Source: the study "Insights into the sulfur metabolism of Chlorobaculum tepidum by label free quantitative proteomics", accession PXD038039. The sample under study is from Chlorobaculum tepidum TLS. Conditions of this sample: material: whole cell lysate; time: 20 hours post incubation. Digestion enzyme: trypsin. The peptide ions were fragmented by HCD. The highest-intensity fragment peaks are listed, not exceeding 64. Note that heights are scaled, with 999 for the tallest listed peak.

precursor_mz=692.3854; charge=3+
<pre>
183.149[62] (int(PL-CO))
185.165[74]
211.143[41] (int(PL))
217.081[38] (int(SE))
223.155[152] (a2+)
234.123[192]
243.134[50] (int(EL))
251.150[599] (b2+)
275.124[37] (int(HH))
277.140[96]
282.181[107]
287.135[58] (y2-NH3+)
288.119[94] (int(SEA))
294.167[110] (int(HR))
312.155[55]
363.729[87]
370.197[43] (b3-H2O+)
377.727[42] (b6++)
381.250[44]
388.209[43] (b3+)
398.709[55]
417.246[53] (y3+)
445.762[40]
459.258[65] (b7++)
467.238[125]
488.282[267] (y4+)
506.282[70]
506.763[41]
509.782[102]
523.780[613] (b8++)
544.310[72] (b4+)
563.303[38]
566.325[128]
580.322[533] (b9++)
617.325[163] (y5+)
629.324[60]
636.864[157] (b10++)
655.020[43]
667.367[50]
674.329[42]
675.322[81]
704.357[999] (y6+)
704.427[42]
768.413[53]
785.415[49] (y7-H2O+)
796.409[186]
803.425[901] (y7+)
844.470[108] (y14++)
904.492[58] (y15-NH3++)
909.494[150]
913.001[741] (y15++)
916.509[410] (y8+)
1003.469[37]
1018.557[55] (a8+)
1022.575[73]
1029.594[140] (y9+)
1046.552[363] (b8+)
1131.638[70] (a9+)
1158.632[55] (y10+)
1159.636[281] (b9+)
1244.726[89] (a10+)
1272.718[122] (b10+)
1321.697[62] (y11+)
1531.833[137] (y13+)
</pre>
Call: LHHRPLYELLVSEALER
Certainty: 99%
Modifications: none
Calculated monoisotopic mass: 2074.1324 Da
Share of listed intensity explained: 79%
Backbone bonds with an ion: 12 of 16
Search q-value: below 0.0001
Protein match: Uncharacterized protein (CT2101, Q8KAQ5)
Residues: 19-35